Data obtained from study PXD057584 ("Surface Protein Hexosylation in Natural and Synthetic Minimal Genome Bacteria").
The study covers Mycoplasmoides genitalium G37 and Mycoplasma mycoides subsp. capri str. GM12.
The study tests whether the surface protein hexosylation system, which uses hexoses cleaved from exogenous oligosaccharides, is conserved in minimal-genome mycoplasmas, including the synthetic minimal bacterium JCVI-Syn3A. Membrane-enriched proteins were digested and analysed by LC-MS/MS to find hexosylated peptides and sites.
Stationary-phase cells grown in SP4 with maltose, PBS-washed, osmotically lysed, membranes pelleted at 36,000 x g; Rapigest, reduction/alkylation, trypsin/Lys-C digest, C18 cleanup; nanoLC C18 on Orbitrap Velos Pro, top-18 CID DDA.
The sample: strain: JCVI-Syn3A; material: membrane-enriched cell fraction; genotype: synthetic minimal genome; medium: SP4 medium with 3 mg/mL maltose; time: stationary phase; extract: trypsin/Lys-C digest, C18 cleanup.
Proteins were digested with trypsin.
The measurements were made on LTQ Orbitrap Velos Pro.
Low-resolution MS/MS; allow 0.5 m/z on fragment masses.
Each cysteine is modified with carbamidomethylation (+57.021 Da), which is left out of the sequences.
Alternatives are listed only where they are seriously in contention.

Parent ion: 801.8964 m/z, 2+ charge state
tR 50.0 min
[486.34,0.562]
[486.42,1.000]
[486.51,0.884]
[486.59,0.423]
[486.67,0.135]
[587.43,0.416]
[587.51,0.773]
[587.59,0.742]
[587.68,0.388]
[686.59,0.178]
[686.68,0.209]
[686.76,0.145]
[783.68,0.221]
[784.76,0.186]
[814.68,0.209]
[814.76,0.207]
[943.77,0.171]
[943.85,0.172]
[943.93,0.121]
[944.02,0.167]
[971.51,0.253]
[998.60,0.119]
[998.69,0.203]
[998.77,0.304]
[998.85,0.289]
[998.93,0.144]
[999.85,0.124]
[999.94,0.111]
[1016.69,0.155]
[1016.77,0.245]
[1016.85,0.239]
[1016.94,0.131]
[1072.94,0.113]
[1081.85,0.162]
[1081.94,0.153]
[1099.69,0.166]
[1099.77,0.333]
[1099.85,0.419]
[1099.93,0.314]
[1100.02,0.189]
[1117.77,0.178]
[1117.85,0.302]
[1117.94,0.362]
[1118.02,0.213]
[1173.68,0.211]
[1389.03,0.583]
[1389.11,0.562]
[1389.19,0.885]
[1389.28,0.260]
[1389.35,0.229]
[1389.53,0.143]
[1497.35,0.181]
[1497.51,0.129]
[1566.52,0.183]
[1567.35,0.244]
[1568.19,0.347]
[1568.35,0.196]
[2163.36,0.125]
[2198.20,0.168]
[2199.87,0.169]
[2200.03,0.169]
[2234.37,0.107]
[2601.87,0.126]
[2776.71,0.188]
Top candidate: TISDNEEQVTPLEK (prob. 90%)
PTMs: none
Chemical formula: C67H111N17O28
Mass error: -0.1 ppm
Explained intensity: 25%
Backbone bonds with an ion: 7 of 13
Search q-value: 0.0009
Observed mass: 1601.778 Da
Identified fragments: 486.42 is y4 | 587.51 is y5 | 686.68 is y6 | 814.68 is y7 | 943.85 is y8 | 1072.94 is y9 | 1389.03 is y12 | 1016.77 is b9 | 1117.94 is b10 | 998.77 is b9-18 | 1099.85 is b10-18